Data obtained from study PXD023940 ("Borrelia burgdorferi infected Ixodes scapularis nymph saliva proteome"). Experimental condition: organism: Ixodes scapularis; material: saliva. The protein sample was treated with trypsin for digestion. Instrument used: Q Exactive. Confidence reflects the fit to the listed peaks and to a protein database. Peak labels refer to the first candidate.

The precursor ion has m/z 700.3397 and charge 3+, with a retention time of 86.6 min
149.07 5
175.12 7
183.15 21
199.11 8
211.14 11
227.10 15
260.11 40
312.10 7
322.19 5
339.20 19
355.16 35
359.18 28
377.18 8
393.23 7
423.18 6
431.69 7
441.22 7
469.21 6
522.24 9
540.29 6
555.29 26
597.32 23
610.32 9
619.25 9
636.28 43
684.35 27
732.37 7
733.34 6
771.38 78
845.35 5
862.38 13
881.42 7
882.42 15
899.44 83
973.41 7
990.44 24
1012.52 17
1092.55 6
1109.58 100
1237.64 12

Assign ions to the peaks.
175.12 -> y1 | 322.19 -> y2 | 393.23 -> y3 | 540.29 -> y4 | 597.32 -> y5 | 684.35 -> y6 | 771.38 -> y7 | 899.44 -> y8 | 1012.52 -> y9 | 1109.58 -> y10 | 555.29 -> y10²⁺ | 1237.64 -> y11 | 732.37 -> y13²⁺ | 260.11 -> b2 | 359.18 -> b3 | 522.24 -> b4 | 636.28 -> b5 | 862.38 -> b7 | 990.44 -> b8 | 881.42 -> y8-H2O | 882.42 -> y8-NH3 | 441.22 -> y8-H2O²⁺ | 1092.55 -> y10-NH3 | 610.32 -> y11-H2O²⁺ | 619.25 -> b5-NH3 | 845.35 -> b7-NH3 | 973.41 -> b8-NH3 | 183.15 -> int. PL-CO | 199.11 -> int. PE-CO | 211.14 -> int. PL | 227.10 -> int. PE | 339.20 -> int. QPL | 355.16 -> int. PEQ | 377.18 -> int. VYN | 469.21 -> int. NPEQ

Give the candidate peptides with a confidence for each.
MQVYNPEQPLQSSGFAFR - near certain